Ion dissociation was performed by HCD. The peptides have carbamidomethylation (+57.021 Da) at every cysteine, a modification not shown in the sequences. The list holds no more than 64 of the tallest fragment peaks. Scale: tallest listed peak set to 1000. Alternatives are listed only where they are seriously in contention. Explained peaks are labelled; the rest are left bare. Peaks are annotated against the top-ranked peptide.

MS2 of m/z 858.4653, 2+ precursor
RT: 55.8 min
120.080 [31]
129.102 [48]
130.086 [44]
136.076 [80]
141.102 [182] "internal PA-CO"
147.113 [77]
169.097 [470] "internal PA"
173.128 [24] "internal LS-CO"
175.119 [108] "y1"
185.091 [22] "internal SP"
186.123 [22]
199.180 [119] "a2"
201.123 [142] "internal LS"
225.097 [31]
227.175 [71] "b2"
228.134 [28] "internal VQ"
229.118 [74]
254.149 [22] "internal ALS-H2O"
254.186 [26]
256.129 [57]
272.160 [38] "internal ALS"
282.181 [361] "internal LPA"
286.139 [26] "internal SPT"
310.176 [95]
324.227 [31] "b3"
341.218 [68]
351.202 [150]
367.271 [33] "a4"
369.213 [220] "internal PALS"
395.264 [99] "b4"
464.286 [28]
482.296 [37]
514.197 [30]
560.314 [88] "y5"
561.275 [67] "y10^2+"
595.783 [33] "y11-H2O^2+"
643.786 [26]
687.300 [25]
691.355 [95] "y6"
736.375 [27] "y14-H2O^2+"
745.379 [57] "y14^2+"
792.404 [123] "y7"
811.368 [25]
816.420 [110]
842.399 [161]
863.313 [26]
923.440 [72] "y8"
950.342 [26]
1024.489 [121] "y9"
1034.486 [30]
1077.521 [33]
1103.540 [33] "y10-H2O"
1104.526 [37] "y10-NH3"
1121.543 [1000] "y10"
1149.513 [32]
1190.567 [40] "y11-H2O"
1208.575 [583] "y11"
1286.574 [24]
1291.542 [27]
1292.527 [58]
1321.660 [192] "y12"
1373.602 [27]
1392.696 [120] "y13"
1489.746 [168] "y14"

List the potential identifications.
LLPALSPTMTMGTVQR (99%)

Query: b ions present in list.
b2, b3 and b4.

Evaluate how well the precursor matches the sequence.
With a calculated m/z of 858.4628, the error comes to +2.9 ppm.

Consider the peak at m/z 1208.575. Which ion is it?
The annotation at m/z 1208.575 is y11, which stands for the last 11 residues (SPTMTMGTVQR), charge 1+.

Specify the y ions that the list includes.
y1, y5, y6, y7, y8, y9, y10, y11, y12, y13 and y14.